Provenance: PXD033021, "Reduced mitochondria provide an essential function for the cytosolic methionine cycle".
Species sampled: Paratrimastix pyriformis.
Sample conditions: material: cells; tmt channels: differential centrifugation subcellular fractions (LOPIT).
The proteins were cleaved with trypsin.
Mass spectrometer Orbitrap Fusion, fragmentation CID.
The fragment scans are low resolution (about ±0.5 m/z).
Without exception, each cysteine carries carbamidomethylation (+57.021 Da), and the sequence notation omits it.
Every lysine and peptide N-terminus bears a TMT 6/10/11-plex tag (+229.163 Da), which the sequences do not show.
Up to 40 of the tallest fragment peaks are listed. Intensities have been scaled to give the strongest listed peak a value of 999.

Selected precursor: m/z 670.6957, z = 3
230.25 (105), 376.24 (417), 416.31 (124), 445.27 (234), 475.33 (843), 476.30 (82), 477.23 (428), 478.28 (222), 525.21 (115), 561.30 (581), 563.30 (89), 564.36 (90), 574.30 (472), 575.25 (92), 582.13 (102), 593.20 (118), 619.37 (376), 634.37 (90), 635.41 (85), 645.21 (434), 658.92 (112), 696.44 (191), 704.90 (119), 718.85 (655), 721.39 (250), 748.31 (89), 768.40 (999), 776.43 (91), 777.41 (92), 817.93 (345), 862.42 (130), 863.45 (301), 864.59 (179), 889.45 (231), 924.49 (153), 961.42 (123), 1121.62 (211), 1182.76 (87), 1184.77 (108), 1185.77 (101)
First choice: NFQPMNCPAFVVK
Estimated confidence: high
Runners-up: -
Measured neutral mass: 2009.065 Da
Peak annotations:
- 376.24: y1
- 445.27: y6²⁺
- 475.33: y2
- 476.30: y2 iso1
- 525.21: y7²⁺
- 561.30: b7²⁺
- 574.30: y3
- 575.25: y3 iso1
- 582.13: y8²⁺
- 619.37: b3
- 645.21: b9²⁺
- 696.44: y10²⁺
- 718.85: b10²⁺
- 721.39: y4
- 768.40: b11²⁺
- 817.93: b12²⁺
- 889.45: y6
- 961.42: b6
- 1121.62: b7